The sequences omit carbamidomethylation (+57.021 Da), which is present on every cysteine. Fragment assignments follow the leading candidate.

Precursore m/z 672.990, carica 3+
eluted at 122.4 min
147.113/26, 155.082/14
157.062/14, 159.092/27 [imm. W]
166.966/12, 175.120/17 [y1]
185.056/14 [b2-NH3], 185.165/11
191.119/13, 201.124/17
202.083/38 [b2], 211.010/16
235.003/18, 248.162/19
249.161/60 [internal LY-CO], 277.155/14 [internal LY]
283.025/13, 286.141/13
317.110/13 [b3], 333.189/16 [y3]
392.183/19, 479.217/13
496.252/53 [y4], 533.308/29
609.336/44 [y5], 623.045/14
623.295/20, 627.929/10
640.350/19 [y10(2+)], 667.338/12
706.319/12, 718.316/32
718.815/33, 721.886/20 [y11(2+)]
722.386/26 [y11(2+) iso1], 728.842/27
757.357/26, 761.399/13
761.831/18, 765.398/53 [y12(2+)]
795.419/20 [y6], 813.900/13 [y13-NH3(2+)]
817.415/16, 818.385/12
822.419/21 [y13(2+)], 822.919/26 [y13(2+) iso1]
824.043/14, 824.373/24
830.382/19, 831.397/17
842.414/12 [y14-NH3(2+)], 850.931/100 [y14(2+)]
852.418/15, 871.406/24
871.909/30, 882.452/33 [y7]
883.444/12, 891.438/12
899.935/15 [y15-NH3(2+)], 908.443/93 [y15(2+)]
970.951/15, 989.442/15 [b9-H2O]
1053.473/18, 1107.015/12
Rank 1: SNDGNSYRLQSWLYASR
Confidence: secure, 99%
Modifications: none
Share of listed intensity explained: 52%
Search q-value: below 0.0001
Taxon: Mus musculus

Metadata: Organism: Mus musculus. The sample: material: primary hepatocytes; genotype: liver-specific Cluh knockout. The peptides come from proteins digested with trypsin. The instrument was Q Exactive, and the fragmentation method was HCD.